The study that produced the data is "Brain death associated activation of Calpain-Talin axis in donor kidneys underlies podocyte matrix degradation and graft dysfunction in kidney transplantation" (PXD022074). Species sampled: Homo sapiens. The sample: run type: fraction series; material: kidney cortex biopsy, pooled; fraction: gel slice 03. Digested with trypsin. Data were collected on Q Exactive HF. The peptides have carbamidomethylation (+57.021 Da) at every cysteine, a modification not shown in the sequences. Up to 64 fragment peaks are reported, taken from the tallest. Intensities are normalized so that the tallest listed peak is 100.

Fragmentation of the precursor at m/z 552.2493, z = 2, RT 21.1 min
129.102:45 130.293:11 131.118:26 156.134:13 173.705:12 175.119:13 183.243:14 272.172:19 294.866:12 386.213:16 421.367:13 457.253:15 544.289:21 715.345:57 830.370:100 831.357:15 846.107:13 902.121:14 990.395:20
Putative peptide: ICDGNSANPR - very high
Elemental formula: C42H70N16O17S; Calculated mass: 1102.4826 Da; Cleavages seen: 8 of 9; Organism: Homo sapiens; Precursor neutral mass: 1102.484 Da; Residues whose order the peaks leave open: G4-N5
Peak assignments:
175.119	y1
272.172	y2
386.213	y3
457.253	y4
544.289	y5
715.345	y7
830.370	y8
990.395	y9